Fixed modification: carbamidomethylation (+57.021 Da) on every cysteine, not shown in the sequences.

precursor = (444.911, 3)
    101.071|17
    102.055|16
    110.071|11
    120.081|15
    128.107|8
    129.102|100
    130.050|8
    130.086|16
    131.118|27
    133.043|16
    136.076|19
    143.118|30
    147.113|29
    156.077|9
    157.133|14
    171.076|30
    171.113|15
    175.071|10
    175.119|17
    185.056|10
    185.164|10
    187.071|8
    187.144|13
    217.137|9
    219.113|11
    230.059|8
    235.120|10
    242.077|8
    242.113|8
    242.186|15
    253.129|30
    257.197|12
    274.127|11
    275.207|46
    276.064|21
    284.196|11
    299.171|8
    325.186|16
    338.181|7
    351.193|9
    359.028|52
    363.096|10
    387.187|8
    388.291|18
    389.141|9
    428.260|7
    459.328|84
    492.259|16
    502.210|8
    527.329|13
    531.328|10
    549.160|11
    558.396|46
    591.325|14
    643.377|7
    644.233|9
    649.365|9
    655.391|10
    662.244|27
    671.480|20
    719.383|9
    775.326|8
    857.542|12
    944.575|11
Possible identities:
1) LCDSGELVAIKK - very high
Modifications: only the fixed ones; Theoretical neutral mass: 1331.7119 Da; Explained intensity: 45%; Bonds covered: 8 of 11; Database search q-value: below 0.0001; Protein: Glycogen synthase kinase-3 beta (Gsk3b, Q9WV60); Protein positions: 75-86; Taxon: Mus musculus; Measured neutral mass: 1331.711 Da
Ions assigned:
- 102.055: immonium E
- 129.102: y1-H2O
- 130.086: y1-NH3
- 133.043: immonium C(cam)
- 147.113: y1
- 257.197: y2-H2O
- 275.207: y2
- 284.196: int LVA
- 363.096: int CDS
- 387.187: int SGEL
- 388.291: y3
- 459.328: y4
- 558.396: y5
- 644.233: b6-H2O
- 662.244: b6
- 671.480: y6
- 775.326: b7
- 857.542: y8
- 944.575: y9

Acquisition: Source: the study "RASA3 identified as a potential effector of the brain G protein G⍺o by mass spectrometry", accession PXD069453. Species sampled: Mus musculus. Experimental condition: material: whole brain lysate immunoprecipitate; treatment: control IgG IP; extract: gel plug in-gel tryptic digest. The peptides result from digestion with trypsin. Data were collected on Q Exactive Plus.